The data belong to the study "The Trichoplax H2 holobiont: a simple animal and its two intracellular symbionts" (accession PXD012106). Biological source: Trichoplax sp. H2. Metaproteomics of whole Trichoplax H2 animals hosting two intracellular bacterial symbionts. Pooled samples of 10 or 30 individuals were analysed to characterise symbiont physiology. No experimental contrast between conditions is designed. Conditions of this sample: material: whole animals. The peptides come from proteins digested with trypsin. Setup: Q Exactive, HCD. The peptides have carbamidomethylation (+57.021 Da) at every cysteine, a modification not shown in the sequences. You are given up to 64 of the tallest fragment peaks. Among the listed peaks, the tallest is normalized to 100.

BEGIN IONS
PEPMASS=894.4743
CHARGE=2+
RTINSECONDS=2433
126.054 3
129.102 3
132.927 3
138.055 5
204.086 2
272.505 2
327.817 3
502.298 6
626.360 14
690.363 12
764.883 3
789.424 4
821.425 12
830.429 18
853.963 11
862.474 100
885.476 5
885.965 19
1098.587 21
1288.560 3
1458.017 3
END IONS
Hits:
  KGATM[+15.9949]GKPTNQGVNQLK (probable, 90%)
Modifications: oxidation on M5 | Mass error: -1.1 ppm | Cleavages seen: 5 of 16 | Order taken from the database: G2-K7, P8-V13, N14-Q15
Marked peaks: 129.102: y1-18, 502.298: y4, 626.360: b7-64, 690.363: b7, 764.883: b15^2, 821.425: b16^2, 830.429: y16^2, 862.474: precursor-64^2, 885.476: precursor-18^2, 885.965: precursor-17^2, 1098.587: y10